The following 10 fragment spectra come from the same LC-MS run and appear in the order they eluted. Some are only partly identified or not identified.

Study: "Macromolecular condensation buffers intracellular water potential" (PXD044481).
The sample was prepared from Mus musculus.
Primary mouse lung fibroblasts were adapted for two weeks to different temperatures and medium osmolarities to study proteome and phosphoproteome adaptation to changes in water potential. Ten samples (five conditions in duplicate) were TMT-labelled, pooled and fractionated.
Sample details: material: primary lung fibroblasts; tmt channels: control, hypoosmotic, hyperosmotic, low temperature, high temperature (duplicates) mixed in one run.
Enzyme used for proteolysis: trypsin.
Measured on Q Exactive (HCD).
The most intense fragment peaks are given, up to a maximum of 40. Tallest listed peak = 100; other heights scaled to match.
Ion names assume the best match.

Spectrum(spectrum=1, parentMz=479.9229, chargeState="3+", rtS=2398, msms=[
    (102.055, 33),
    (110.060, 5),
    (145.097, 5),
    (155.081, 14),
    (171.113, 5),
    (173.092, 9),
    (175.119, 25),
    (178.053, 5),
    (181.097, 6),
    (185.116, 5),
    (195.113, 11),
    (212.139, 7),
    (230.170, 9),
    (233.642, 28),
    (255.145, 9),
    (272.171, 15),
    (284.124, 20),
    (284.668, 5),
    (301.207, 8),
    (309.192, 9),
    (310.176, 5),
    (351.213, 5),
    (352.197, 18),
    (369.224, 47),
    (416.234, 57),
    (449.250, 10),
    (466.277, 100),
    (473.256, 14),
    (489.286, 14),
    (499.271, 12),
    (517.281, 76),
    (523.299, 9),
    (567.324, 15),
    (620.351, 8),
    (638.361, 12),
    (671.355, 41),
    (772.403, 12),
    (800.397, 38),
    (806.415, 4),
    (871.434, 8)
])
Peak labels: 175.119 -> y1, 272.171 -> y2, 369.224 -> y3, 185.116 -> y3²⁺, 466.277 -> y4, 233.642 -> y4²⁺, 567.324 -> y5, 638.361 -> y6, 301.207 -> b1, 416.234 -> b2, 517.281 -> b3, 671.355 -> b5, 800.397 -> b6, 871.434 -> b7, 255.145 -> y2-NH3, 351.213 -> y3-H2O, 352.197 -> y3-NH3, 449.250 -> y4-NH3, 620.351 -> y6-H2O, 806.415 -> y8-H2O, 499.271 -> b3-H2O, 489.286 -> a3, 772.403 -> a6, 145.097 -> AT-CO internal, 155.081 -> PG internal, 173.092 -> AT internal, 195.113 -> PP internal, 284.124 -> PGE internal, 102.055 -> E immonium, 230.170 -> cleaved tag
Top candidate: (tmt)-ADTPGEATPPPR
Probability: 99%
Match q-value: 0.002

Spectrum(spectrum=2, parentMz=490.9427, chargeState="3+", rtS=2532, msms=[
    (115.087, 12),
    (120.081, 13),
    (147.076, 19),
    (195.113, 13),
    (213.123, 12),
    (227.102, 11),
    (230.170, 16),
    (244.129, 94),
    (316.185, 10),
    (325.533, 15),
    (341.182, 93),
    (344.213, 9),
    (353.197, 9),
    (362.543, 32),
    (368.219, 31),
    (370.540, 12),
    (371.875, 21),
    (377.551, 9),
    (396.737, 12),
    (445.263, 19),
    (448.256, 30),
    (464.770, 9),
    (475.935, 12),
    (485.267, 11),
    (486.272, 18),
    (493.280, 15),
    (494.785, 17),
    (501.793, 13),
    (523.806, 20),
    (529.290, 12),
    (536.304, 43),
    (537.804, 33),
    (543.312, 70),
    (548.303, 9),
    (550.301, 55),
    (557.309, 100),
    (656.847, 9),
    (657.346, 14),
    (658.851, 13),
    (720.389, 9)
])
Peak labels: 147.076 -> y1, 244.129 -> y2, 341.182 -> y3, 344.213 -> b2, 548.303 -> b4, 501.793 -> b8²⁺, 227.102 -> y2-NH3, 464.770 -> b7-NH3²⁺, 493.280 -> b8-NH3²⁺, 557.309 -> b9-NH3²⁺, 485.267 -> parent-NH3³⁺, 195.113 -> PP internal, 120.081 -> F immonium, 230.170 -> cleaved tag
Top candidate: (tmt)-GGFGR(me2)GRGQPPQ
Probability: 45%
Alternatives: (tmt)-GGFGRGR(me2)GQPPQ 45%
The peaks do not settle the modification site.

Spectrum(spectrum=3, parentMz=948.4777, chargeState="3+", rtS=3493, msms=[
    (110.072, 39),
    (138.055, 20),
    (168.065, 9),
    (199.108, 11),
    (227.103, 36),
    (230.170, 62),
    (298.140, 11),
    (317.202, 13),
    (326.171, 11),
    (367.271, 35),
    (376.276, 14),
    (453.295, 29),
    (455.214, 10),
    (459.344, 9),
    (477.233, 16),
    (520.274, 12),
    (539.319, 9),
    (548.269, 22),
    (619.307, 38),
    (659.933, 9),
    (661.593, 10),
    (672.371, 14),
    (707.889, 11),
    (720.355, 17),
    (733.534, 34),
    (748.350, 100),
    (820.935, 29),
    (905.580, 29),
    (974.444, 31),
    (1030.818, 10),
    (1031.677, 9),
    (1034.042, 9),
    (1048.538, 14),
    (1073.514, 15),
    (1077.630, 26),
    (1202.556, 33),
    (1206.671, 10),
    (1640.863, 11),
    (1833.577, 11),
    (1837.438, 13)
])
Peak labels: 376.276 -> y1, 733.534 -> y2, 367.271 -> y2²⁺, 905.580 -> y4, 453.295 -> y4²⁺, 1077.630 -> y6, 539.319 -> y6²⁺, 1206.671 -> y7, 672.371 -> y8²⁺, 707.889 -> y9²⁺, 1640.863 -> y11, 820.935 -> y11²⁺, 317.202 -> b1, 477.233 -> b2, 548.269 -> b3, 619.307 -> b4, 748.350 -> b5, 974.444 -> b7, 1073.514 -> b8, 1202.556 -> b9, 520.274 -> a3, 720.355 -> a5, 199.108 -> EP-CO internal, 227.103 -> EP internal, 298.140 -> AEP internal, 326.171 -> PEV internal, 455.214 -> EPEV internal, 110.072 -> H immonium, 230.170 -> cleaved tag
Top candidate: (tmt)-SC(cam)AAEPEVEPEAHEGDGDK(tmt)K(tmt) picked at isotope +1
Probability: 99%
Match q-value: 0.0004

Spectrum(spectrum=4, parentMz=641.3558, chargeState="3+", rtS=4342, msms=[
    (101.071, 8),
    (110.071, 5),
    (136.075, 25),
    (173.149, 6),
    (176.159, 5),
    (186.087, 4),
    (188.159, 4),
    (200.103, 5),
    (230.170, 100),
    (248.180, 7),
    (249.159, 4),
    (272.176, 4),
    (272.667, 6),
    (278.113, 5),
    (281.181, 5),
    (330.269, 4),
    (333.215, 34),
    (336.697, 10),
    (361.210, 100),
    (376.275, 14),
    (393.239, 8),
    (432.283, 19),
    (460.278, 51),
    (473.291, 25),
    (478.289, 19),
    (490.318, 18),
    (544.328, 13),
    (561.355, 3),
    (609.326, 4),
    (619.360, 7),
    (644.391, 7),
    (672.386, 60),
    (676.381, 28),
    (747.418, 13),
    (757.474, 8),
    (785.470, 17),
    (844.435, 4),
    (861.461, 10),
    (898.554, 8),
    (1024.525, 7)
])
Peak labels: 376.275 -> y1, 490.318 -> y2, 619.360 -> y3, 676.381 -> y4, 747.418 -> y5, 861.461 -> y6, 1024.525 -> y7, 473.291 -> b2, 544.328 -> b3, 272.667 -> b3²⁺, 672.386 -> b4, 336.697 -> b4²⁺, 785.470 -> b5, 393.239 -> b5²⁺, 898.554 -> b6, 844.435 -> y6-NH3, 330.269 -> a1, 644.391 -> a4, 757.474 -> a5, 186.087 -> NA internal, 200.103 -> AQ internal, 278.113 -> YN internal, 101.071 -> Q immonium, 136.075 -> Y immonium, 230.170 -> cleaved tag
Top candidate: K(tmt)DAQILYNAGENK(tmt)
Probability: 85%
Alternatives: (tmt)-KDAQILYNAGENK(tmt) 5%
The peaks do not settle the modification site.
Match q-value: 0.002

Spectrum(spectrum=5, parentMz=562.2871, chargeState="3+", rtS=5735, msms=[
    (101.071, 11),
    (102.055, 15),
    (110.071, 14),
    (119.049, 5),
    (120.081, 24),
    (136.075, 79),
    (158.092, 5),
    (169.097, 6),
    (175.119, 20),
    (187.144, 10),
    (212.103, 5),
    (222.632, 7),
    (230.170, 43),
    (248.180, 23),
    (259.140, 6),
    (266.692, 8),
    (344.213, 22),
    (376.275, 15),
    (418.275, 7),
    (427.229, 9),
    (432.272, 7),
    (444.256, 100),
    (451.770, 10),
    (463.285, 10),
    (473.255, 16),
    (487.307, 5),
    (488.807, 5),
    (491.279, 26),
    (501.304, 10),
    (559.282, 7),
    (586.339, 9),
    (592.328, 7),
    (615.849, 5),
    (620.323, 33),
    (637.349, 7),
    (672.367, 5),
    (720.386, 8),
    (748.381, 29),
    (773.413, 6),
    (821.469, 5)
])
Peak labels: 175.119 -> y1, 444.256 -> y4, 222.632 -> y4²⁺, 559.282 -> y5, 672.367 -> y6, 773.413 -> y7, 344.213 -> b1, 491.279 -> b2, 620.323 -> b3, 748.381 -> b4, 158.092 -> y1-NH3, 259.140 -> y2-NH3, 427.229 -> y4-NH3, 463.285 -> a2, 592.328 -> a3, 720.386 -> a4, 169.097 -> PA internal, 101.071 -> Q immonium, 102.055 -> E immonium, 120.081 -> F immonium, 136.075 -> Y immonium, 230.170 -> cleaved tag
Top candidate: (tmt)-NFEQYTLDPATR picked at isotope +1
Probability: 99%
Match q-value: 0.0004

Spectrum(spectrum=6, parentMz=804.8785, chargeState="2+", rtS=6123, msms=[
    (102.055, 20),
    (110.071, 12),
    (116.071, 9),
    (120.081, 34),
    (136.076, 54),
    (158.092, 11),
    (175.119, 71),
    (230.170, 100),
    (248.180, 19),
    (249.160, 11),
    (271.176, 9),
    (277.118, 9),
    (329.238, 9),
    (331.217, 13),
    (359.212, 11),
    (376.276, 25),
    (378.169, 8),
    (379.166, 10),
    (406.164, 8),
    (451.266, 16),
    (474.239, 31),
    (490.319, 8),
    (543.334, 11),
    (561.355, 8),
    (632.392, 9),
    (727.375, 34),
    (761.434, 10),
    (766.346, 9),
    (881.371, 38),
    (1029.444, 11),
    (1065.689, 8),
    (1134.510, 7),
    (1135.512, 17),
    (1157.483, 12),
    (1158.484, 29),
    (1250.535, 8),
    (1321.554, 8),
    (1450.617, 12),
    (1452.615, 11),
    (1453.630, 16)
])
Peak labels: 175.119 -> y1, 451.266 -> y3, 727.375 -> y5, 1134.510 -> y8, 359.212 -> b1, 474.239 -> b2, 766.346 -> b4, 881.371 -> b5, 1157.483 -> b7, 158.092 -> y1-NH3, 271.176 -> y2-NH3, 331.217 -> a1, 277.118 -> FE internal, 102.055 -> E immonium, 120.081 -> F immonium, 136.076 -> Y immonium, 230.170 -> cleaved tag, 1135.512 -> y8+i, 1158.484 -> b7+i
Top candidate: (tmt)-EDYEDFEYIR picked at isotope +1
Probability: 99%
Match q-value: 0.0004

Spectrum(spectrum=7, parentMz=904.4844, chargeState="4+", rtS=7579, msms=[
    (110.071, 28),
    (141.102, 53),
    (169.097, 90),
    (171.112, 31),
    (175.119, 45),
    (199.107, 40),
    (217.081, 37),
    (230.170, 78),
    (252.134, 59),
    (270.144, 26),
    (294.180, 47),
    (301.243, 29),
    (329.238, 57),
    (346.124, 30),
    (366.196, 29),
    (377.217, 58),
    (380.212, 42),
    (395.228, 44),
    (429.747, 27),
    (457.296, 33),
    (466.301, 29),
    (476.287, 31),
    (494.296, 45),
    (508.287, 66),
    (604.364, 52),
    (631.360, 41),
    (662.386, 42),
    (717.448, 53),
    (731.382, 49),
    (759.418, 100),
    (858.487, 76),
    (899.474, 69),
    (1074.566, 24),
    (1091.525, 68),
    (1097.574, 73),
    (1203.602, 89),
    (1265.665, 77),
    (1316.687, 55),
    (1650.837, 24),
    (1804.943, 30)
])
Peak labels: 175.119 -> y1, 731.382 -> y7, 366.196 -> y7²⁺, 899.474 -> y9, 1097.574 -> y11, 1265.665 -> y13, 329.238 -> b1, 631.360 -> b4, 759.418 -> b5, 858.487 -> b6, 1074.566 -> b8, 1203.602 -> b9, 1316.687 -> b10, 301.243 -> a1, 141.102 -> PA-CO internal, 169.097 -> PA internal, 171.112 -> AV internal, 199.107 -> TP internal, 217.081 -> SE internal, 252.134 -> PAT-H2O internal, 270.144 -> PAT internal, 294.180 -> PPV internal, 346.124 -> SEE internal, 395.228 -> PPVT internal, 494.296 -> PPVTV internal, 230.170 -> cleaved tag
Top candidate: (tmt)-VSSQQVSEELPPVTVPAPATTPAPTPAPASMAVR picked at isotope +2
Probability: 90%
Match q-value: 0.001

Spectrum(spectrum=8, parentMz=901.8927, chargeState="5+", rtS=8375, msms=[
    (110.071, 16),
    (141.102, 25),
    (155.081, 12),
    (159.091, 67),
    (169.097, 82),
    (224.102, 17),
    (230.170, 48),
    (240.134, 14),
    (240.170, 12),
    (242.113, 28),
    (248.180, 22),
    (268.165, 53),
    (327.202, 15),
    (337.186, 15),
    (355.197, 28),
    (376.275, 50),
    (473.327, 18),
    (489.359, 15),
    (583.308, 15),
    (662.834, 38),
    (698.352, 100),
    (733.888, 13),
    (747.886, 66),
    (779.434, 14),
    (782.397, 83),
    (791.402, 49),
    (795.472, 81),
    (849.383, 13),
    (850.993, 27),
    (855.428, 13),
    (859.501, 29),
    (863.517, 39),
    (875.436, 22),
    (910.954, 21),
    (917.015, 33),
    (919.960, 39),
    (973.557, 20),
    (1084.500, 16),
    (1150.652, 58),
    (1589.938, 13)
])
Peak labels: 376.275 -> y1, 489.359 -> y2, 863.517 -> y5, 1589.938 -> y10, 795.472 -> y10²⁺, 859.501 -> y11²⁺, 917.015 -> y12²⁺, 973.557 -> y13²⁺, 1150.652 -> y17²⁺, 779.434 -> b5, 662.834 -> b10²⁺, 698.352 -> b11²⁺, 747.886 -> b12²⁺, 791.402 -> b13²⁺, 919.960 -> b15²⁺, 850.993 -> y11-NH3²⁺, 782.397 -> b13-H2O²⁺, 875.436 -> b14-H2O²⁺, 910.954 -> b15-H2O²⁺, 141.102 -> AP-CO internal, 155.081 -> PG internal, 169.097 -> AP internal, 224.102 -> PGS-H2O internal, 240.134 -> APA internal, 242.113 -> PGS internal, 268.165 -> PAV internal, 355.197 -> PGSL internal, 583.308 -> PGSLID internal, 110.071 -> H immonium, 159.091 -> W immonium, 230.170 -> cleaved tag
Top candidate: (tmt)-INNAHTIGC(cam)NAVSWAPAVVPGSLIDQPSGQK(tmt)PNYIK(tmt) picked at isotope +1
Probability: 90%
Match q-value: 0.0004

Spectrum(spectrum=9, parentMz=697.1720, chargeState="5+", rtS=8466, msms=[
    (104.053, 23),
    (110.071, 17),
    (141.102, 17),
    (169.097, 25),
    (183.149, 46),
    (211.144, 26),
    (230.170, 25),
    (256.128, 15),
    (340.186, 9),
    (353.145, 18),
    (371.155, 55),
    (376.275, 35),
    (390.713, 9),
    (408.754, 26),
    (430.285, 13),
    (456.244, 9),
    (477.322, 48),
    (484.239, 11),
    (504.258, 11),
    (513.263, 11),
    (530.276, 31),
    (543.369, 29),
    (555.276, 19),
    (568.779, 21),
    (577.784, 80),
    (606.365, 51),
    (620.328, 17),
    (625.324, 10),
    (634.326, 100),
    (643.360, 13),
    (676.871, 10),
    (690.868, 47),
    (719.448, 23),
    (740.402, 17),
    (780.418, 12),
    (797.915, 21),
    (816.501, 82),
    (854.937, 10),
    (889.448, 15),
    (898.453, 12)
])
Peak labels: 376.275 -> y1, 477.322 -> y2, 606.365 -> y3, 719.448 -> y4, 816.501 -> y5, 408.754 -> y5²⁺, 530.276 -> b3, 643.360 -> b4, 780.418 -> b5, 390.713 -> b5²⁺, 513.263 -> b8²⁺, 577.784 -> b9²⁺, 634.326 -> b10²⁺, 690.868 -> b11²⁺, 740.402 -> b12²⁺, 797.915 -> b13²⁺, 854.937 -> b14²⁺, 898.453 -> b15²⁺, 504.258 -> b8-H2O²⁺, 568.779 -> b9-H2O²⁺, 625.324 -> b10-H2O²⁺, 889.448 -> b15-H2O²⁺, 141.102 -> AP-CO internal, 169.097 -> AP internal, 183.149 -> LP-CO internal, 211.144 -> LP internal, 256.128 -> PAS internal, 340.186 -> PLE internal, 371.155 -> PASD internal, 484.239 -> PASDL internal, 555.276 -> PASDLA internal, 104.053 -> M immonium, 110.071 -> H immonium, 230.170 -> cleaved tag
Top candidate: (tmt)-NADLHSGTELIVDNSMAPASDLALPLETK(tmt) picked at isotope +1
Probability: 99%
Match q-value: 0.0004

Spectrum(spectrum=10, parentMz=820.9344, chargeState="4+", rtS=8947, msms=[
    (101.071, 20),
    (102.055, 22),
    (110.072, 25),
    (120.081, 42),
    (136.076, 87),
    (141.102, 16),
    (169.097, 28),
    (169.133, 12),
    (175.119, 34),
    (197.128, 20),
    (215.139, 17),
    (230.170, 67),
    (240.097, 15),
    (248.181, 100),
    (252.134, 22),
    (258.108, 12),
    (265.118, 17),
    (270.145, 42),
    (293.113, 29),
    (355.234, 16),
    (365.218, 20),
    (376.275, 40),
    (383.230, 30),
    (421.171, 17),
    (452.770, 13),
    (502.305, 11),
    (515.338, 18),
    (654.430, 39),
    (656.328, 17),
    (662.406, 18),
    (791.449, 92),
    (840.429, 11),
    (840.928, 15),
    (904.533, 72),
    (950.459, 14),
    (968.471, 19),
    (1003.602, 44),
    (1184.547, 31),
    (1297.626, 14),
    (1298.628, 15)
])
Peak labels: 175.119 -> y1, 656.328 -> y6, 515.338 -> b3, 662.406 -> b4, 791.449 -> b5, 904.533 -> b6, 1003.602 -> b7, 968.471 -> y10-CH4SO, 1184.547 -> y12-CH4SO, 1297.626 -> y13-CH4SO, 252.134 -> PAT-H2O internal, 270.145 -> PAT internal, 383.230 -> IPAT internal, 421.171 -> YEQ internal, 101.071 -> Q immonium, 102.055 -> E immonium, 110.072 -> H immonium, 120.081 -> F immonium, 136.076 -> Y immonium, 230.170 -> cleaved tag, 1298.628 -> y13-CH4SO+i
Top candidate: (tmt)-LTAFELVYEQIPATLITDSM(ox)AAAAMAHR picked at isotope +1
Probability: 80%
Alternatives: something else 20%